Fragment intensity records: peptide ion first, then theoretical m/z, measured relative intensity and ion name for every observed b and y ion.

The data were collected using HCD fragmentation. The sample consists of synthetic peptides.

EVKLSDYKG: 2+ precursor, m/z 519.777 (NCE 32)
204.134	65	y2
229.118	12	b2
357.213	9	b3
367.198	100	y3
405.721	43	y7++
455.256	14	y8++
470.297	19	b4
482.225	12	y4
557.329	6	b5
569.257	61	y5
672.356	31	b6
682.341	67	y6
810.436	66	y7
835.420	10	b7
909.504	8	y8

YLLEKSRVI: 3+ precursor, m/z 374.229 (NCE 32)
132.102	7	y1
231.170	2	y2
277.155	5	b2
301.703	11	y5++
366.224	11	y6++
387.271	8	y3
422.766	35	y7++
474.303	58	y4
479.308	13	y8++
602.398	85	y5
731.441	100	y6
844.525	18	y7

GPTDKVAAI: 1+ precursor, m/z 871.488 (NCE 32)
155.081	15	b2
256.129	17	b3
371.156	56	b4
499.251	36	b5
501.340	9	y5
598.320	100	b6
669.357	58	b7
740.394	43	b8

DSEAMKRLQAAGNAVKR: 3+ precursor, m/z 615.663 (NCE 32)
175.119	35	y1
203.066	21	b2
294.185	1	y5++
303.214	2	y2
322.696	3	y6++
332.109	22	b3
358.214	3	y7++
393.733	2	y8++
402.282	4	y3
403.146	19	b4
409.695	5	b7++
466.237	3	b8++
473.319	5	y4
514.304	2	y10++
530.266	7	b9++
534.186	1	b5
565.785	4	b10++
587.362	4	y5
592.355	29	y11++
601.303	5	b11++
644.384	27	y6
656.402	56	y12++
686.836	3	b13++
715.421	20	y7
721.922	72	y13++
757.441	100	y14++
771.888	3	b15++
786.458	21	y8
818.383	1	b7
821.962	41	y15++
835.936	4	b16++
865.478	3	y16++
914.517	4	y9
931.467	2	b8
1027.601	3	y10

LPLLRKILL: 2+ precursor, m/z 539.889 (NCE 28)
132.102	2	y1
211.144	9	b2
245.186	10	y2
324.228	3	b3
361.258	3	b6++
417.800	37	b7++
434.821	5	y7++
474.342	34	b8++
483.347	100	y8++
593.413	1	b5
642.466	4	y5
721.508	7	b6
755.550	7	y6
834.592	14	b7
868.634	16	y7
947.676	2	b8
965.687	11	y8

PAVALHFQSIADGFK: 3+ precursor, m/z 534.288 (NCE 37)
147.113	70	y1
169.097	91	b2
268.166	28	b3
294.181	24	y2
295.176	30	b6++
339.203	45	b4
351.203	100	y3
368.711	3	b7++
432.740	10	b8++
452.287	28	b5
466.230	35	y4
476.256	16	b9++
537.267	45	y5
568.317	11	b11++
575.288	59	y10++
589.346	21	b6
631.830	8	y11++
650.351	16	y6
667.349	15	y12++
716.883	12	y13++
736.414	6	b7
737.383	53	y7
752.401	15	y14++
864.473	3	b8
865.441	32	y8
951.505	8	b9
1012.510	61	y9
1149.569	20	y10
1262.653	4	y11
1333.690	3	y12

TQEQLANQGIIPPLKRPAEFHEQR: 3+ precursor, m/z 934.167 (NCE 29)
175.119	7	y1
230.114	27	b2
303.178	11	y2
359.156	12	b3
487.215	15	b4
585.294	4	y9++
600.299	8	b5
671.336	4	b6
716.347	5	y5
754.410	6	y12++
802.936	100	y13++
859.478	22	y14++
913.437	6	b8
916.021	8	y15++
944.531	53	y16++
1008.560	19	y17++
1013.480	5	y8
1065.582	52	y18++
1101.101	61	y19++
1157.643	24	y20++
1221.672	13	y21++
1286.193	15	y22++

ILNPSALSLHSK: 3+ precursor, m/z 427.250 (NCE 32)
147.113	9	y1
227.175	53	b2
234.145	40	y2
286.164	6	y5++
341.218	24	b3
342.706	7	y6++
371.204	62	y3
378.224	2	y7++
421.740	5	y8++
470.267	100	y9++
484.288	21	y4
527.288	3	y10++
571.320	91	y5
596.340	5	b6
684.404	52	y6
755.441	73	y7
842.473	76	y8
939.526	44	y9

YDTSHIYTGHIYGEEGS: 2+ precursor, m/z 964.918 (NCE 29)
106.050	3	y1
163.071	4	y2
279.098	12	b2
292.114	12	y3
380.145	5	b3
421.157	3	y4
478.178	11	y5
588.259	100	b10++
604.236	47	b5
641.241	36	y6
644.801	39	b11++
717.320	54	b6
726.333	28	b12++
731.833	12	y13++
754.325	10	y7
754.844	19	b13++
775.350	4	y14++
819.365	53	b14++
825.873	13	y15++
880.384	18	b7
883.387	3	y16++
883.886	47	b15++
891.384	10	y8
912.397	20	b16++
948.406	13	y9
981.431	10	b8
1038.453	15	b9
1049.453	15	y10
1175.512	46	b10
1212.517	33	y11
1288.596	33	b11
1325.601	16	y12
1451.659	14	b12
1462.660	7	y13
1508.680	4	b13
1549.692	2	y14

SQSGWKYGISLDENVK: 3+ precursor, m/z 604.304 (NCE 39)
147.113	52	y1
216.098	95	b2
246.181	28	y2
303.130	7	b3
359.193	2	y6++
360.224	39	y3
459.251	6	y8++
489.267	44	y4
546.231	5	b5
604.309	100	b11++
633.340	9	y11++
717.378	27	y6
783.365	2	b14++
798.407	4	y14++
804.410	65	y7
837.389	2	b7
894.410	13	b8
917.494	10	y8
974.515	40	y9
1137.579	34	y10
1265.674	7	y11

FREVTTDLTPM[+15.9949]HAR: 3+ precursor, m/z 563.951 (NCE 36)
175.119	16	y1
246.156	6	y2
304.177	2	b2
314.155	24	y5++
317.171	1	b5++
364.679	2	y6++
383.215	12	y3
425.209	7	b7++
433.219	2	b3
530.250	6	y4
532.288	12	b4
627.303	41	y5
633.336	7	b5
728.351	5	y6
734.383	4	b6
849.410	100	b7
962.494	17	b8
1063.542	2	b9

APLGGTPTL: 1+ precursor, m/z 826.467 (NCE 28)
169.097	8	b2
233.150	5	y2
282.181	6	b3
330.202	66	y3
339.203	7	b4
396.224	10	b5
431.250	13	y4
497.272	100	b6
545.293	5	y6
594.325	3	b7
658.377	4	y7
695.372	11	b8
755.430	13	y8